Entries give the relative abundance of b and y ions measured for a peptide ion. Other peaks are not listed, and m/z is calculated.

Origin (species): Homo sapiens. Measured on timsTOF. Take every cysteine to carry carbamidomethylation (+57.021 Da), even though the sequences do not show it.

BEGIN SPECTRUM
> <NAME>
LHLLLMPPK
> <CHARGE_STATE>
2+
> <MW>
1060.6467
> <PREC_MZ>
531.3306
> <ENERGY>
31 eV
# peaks
m/z 251.150 intensidad 89 b2
m/z 341.218 intensidad 68 y3
m/z 364.234 intensidad 76 b3
m/z 477.318 intensidad 15 b4
m/z 590.402 intensidad 8 b5
m/z 698.427 intensidad 31 y6
m/z 811.511 intensidad 100 y7
m/z 915.548 intensidad 11 b8
m/z 948.570 intensidad 10 y8
END SPECTRUM

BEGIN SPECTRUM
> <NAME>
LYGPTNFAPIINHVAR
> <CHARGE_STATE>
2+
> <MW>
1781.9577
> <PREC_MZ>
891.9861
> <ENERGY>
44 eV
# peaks
m/z 277.155 intensidad 16 b2
m/z 334.176 intensidad 32 b3
m/z 345.224 intensidad 35 y3
m/z 596.326 intensidad 39 y5
m/z 646.320 intensidad 52 b6
m/z 709.410 intensidad 49 y6
m/z 793.388 intensidad 13 b7
m/z 822.494 intensidad 45 y7
m/z 864.425 intensidad 27 b8
m/z 919.547 intensidad 100 y8
m/z 990.584 intensidad 54 y9
m/z 1137.653 intensidad 14 y10
m/z 1251.696 intensidad 23 y11
m/z 1301.689 intensidad 16 b12
m/z 1352.743 intensidad 14 y12
END SPECTRUM

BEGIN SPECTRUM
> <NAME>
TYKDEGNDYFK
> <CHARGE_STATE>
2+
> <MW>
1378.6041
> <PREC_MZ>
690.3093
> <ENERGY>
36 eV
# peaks
m/z 457.245 intensidad 35 y3
m/z 508.240 intensidad 95 b4
m/z 572.271 intensidad 100 y4
m/z 637.283 intensidad 93 b5
m/z 743.336 intensidad 33 y6
m/z 808.347 intensidad 96 b7
m/z 872.378 intensidad 43 y7
m/z 923.374 intensidad 76 b8
m/z 987.405 intensidad 89 y8
m/z 1086.438 intensidad 73 b9
m/z 1115.500 intensidad 80 y9
END SPECTRUM

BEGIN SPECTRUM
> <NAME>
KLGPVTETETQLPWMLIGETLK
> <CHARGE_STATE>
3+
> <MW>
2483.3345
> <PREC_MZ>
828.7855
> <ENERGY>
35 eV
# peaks
m/z 361.245 intensidad 49 y3
m/z 478.258 intensidad 100 b9^2+
m/z 495.329 intensidad 70 b5
m/z 528.782 intensidad 67 b10^2+
m/z 547.309 intensidad 61 y5
m/z 592.812 intensidad 30 b11^2+
m/z 594.328 intensidad 52 y10^2+
m/z 596.377 intensidad 34 b6
m/z 649.354 intensidad 98 b12^2+
m/z 650.870 intensidad 82 y11^2+
m/z 660.393 intensidad 43 y6
m/z 697.880 intensidad 57 b13^2+
m/z 714.900 intensidad 56 y12^2+
m/z 725.419 intensidad 34 b7
m/z 773.477 intensidad 57 y7
m/z 790.920 intensidad 53 b14^2+
m/z 826.467 intensidad 39 b8
m/z 904.517 intensidad 77 y8
m/z 912.982 intensidad 60 b16^2+
m/z 955.509 intensidad 56 b9
m/z 969.524 intensidad 85 b17^2+
m/z 1056.557 intensidad 22 b10
m/z 1090.597 intensidad 34 y9
m/z 1169.622 intensidad 97 b21^2+
m/z 1184.616 intensidad 35 b11
m/z 1187.649 intensidad 86 y10
m/z 1297.700 intensidad 43 b12
END SPECTRUM

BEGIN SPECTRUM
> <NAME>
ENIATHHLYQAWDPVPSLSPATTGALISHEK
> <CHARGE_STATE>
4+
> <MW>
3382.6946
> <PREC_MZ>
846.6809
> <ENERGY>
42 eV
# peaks
m/z 413.214 intensidad 48 y3
m/z 428.214 intensidad 27 b4
m/z 458.735 intensidad 65 b8^2+
m/z 478.264 intensidad 36 y9^2+
m/z 500.246 intensidad 48 y4
m/z 528.788 intensidad 78 y10^2+
m/z 540.267 intensidad 30 b9^2+
m/z 564.306 intensidad 45 y11^2+
m/z 604.296 intensidad 87 b10^2+
m/z 612.833 intensidad 69 y12^2+
m/z 613.330 intensidad 100 y5
m/z 639.815 intensidad 62 b11^2+
m/z 756.407 intensidad 35 y15^2+
m/z 790.368 intensidad 84 b13^2+
m/z 797.452 intensidad 38 y7
m/z 804.933 intensidad 40 y16^2+
m/z 838.894 intensidad 74 b14^2+
m/z 854.467 intensidad 57 y17^2+
m/z 854.473 intensidad 52 y8
m/z 888.429 intensidad 43 b15^2+
m/z 916.464 intensidad 50 b8
m/z 955.521 intensidad 33 y9
m/z 980.471 intensidad 39 b17^2+
m/z 1056.568 intensidad 18 y10
m/z 1080.529 intensidad 18 b19^2+
m/z 1127.605 intensidad 38 y11
m/z 1224.658 intensidad 23 y12
m/z 1311.690 intensidad 28 y13
END SPECTRUM

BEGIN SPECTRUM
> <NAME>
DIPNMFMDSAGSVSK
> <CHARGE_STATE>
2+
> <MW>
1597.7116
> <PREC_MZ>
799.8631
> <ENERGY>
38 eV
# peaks
m/z 229.118 intensidad 5 b2
m/z 333.213 intensidad 30 y3
m/z 420.245 intensidad 35 y4
m/z 440.214 intensidad 22 b4
m/z 477.267 intensidad 34 y5
m/z 548.304 intensidad 18 y6
m/z 571.254 intensidad 45 b5
m/z 635.336 intensidad 18 y7
m/z 718.323 intensidad 22 b6
m/z 750.363 intensidad 100 y8
m/z 849.363 intensidad 26 b7
m/z 881.403 intensidad 77 y9
m/z 964.390 intensidad 25 b8
m/z 1028.472 intensidad 71 y10
m/z 1051.422 intensidad 35 b9
m/z 1159.512 intensidad 42 y11
m/z 1273.555 intensidad 23 y12
m/z 1370.608 intensidad 40 y13
END SPECTRUM

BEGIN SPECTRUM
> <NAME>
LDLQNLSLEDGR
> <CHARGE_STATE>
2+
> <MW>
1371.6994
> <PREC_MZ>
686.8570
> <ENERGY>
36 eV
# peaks
m/z 347.167 intensidad 55 y3
m/z 470.261 intensidad 20 b4
m/z 476.210 intensidad 64 y4
m/z 584.304 intensidad 54 b5
m/z 589.294 intensidad 100 y5
m/z 676.326 intensidad 59 y6
m/z 789.410 intensidad 40 y7
m/z 897.504 intensidad 50 b8
m/z 903.453 intensidad 46 y8
m/z 1031.512 intensidad 7 y9
m/z 1144.596 intensidad 41 y10
END SPECTRUM

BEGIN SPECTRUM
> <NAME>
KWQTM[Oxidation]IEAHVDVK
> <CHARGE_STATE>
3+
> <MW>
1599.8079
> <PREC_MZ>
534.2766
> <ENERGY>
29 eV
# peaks
m/z 246.181 intensidad 38 y2
m/z 361.208 intensidad 37 y3
m/z 443.240 intensidad 30 b3
m/z 460.277 intensidad 51 y4
m/z 529.271 intensidad 65 y9^2+
m/z 544.288 intensidad 44 b4
m/z 597.336 intensidad 30 y5
m/z 620.811 intensidad 100 b10^2+
m/z 668.373 intensidad 54 y6
m/z 678.324 intensidad 29 b11^2+
m/z 691.323 intensidad 35 b5
m/z 727.858 intensidad 31 b12^2+
m/z 797.415 intensidad 51 y7
m/z 804.407 intensidad 45 b6
m/z 910.499 intensidad 14 y8
m/z 933.450 intensidad 22 b7
m/z 1004.487 intensidad 30 b8
m/z 1057.535 intensidad 11 y9
m/z 1158.582 intensidad 14 y10
END SPECTRUM

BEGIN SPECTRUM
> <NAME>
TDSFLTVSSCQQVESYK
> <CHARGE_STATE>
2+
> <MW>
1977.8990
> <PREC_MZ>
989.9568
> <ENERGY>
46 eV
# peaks
m/z 304.114 intensidad 55 b3
m/z 397.208 intensidad 100 y3
m/z 665.314 intensidad 45 b6
m/z 938.447 intensidad 65 b9
m/z 1041.467 intensidad 14 y8
m/z 1314.599 intensidad 42 y11
m/z 1415.647 intensidad 35 y12
END SPECTRUM

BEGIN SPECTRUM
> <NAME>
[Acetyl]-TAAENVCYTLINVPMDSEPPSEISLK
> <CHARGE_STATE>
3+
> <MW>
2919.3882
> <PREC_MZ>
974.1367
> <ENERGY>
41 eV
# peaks
m/z 347.229 intensidad 100 y3
m/z 415.182 intensidad 68 b4
m/z 529.225 intensidad 57 b5
m/z 628.294 intensidad 70 b6
m/z 715.348 intensidad 39 y13^2+
m/z 773.440 intensidad 70 y7
m/z 870.493 intensidad 30 y8
m/z 951.388 intensidad 54 b8
m/z 1253.614 intensidad 65 y22^2+
m/z 1278.604 intensidad 21 b11
m/z 1429.688 intensidad 40 y13
END SPECTRUM

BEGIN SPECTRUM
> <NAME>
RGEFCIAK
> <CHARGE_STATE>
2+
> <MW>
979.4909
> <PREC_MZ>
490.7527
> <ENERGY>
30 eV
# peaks
m/z 218.150 intensidad 26 y2
m/z 331.234 intensidad 12 y3
m/z 343.172 intensidad 28 b3
m/z 490.241 intensidad 47 b4
m/z 491.265 intensidad 26 y4
m/z 638.333 intensidad 11 y5
m/z 650.271 intensidad 100 b5
m/z 763.356 intensidad 41 b6
m/z 824.397 intensidad 7 y7
m/z 834.393 intensidad 54 b7
END SPECTRUM

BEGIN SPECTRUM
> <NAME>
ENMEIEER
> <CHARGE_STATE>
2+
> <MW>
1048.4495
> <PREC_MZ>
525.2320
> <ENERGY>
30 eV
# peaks
m/z 375.133 intensidad 85 b3
m/z 433.204 intensidad 78 y3
m/z 546.288 intensidad 100 y4
m/z 675.331 intensidad 82 y5
m/z 806.371 intensidad 40 y6
m/z 920.414 intensidad 60 y7
END SPECTRUM

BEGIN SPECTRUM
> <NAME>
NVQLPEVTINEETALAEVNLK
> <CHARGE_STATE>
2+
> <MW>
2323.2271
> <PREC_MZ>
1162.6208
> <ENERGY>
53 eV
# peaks
m/z 342.177 intensidad 100 b3
m/z 374.240 intensidad 28 y3
m/z 455.261 intensidad 46 b4
m/z 473.308 intensidad 22 y4
m/z 552.314 intensidad 18 b5
m/z 602.351 intensidad 33 y5
m/z 673.388 intensidad 10 y6
m/z 681.357 intensidad 17 b6
m/z 780.425 intensidad 21 b7
m/z 786.472 intensidad 25 y7
m/z 881.473 intensidad 12 b8
m/z 958.557 intensidad 35 y9
m/z 994.557 intensidad 13 b9
m/z 1330.685 intensidad 17 y12
END SPECTRUM